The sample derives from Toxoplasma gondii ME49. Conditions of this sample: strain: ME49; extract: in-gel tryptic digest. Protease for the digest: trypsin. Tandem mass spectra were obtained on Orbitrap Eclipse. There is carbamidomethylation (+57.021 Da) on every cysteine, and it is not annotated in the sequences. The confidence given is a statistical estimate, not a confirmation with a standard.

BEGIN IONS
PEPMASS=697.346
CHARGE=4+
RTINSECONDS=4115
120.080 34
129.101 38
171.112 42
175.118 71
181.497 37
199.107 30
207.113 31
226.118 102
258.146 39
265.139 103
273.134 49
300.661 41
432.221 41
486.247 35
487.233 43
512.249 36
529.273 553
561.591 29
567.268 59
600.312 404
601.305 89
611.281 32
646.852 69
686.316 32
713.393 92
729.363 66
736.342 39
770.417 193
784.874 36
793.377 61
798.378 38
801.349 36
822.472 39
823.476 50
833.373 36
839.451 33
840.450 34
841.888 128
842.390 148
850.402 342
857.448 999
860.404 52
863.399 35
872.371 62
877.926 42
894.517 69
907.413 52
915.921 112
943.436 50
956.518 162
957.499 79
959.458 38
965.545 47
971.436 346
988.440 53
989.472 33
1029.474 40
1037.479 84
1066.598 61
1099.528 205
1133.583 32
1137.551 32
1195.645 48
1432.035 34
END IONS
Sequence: NWNDRDAVKPQFNNMVSGIAPQER (prob. 0.90)
Bond coverage: 13 of 23 | Organism: Toxoplasma gondii | Residues whose order the peaks leave open: N1-A7, P10-N13, Q22-E23
Fragment assignments: 120.08 -> immonium F, 171.11 -> internal AV, 175.12 -> y1, 226.12 -> internal PQ, 258.15 -> internal SGI, 265.14 -> y4²⁺, 273.13 -> a2, 300.66 -> y5²⁺, 432.22 -> y3, 487.23 -> internal PQFN, 512.25 -> y4-NH3, 529.27 -> y4, 567.27 -> b14³⁺, 600.31 -> y5, 601.31 -> y11²⁺, 713.39 -> y6, 770.42 -> y7, 784.87 -> b13-NH3²⁺, 793.38 -> b13²⁺, 841.89 -> b14-NH3²⁺, 842.39 -> b14-NH3²⁺+i, 850.40 -> b14²⁺, 857.45 -> y8, 872.37 -> b7, 907.41 -> b15-NH3²⁺, 915.92 -> b15²⁺, 943.44 -> a8, 956.52 -> y9, 971.44 -> b8, 1037.48 -> b18²⁺, 1099.53 -> b9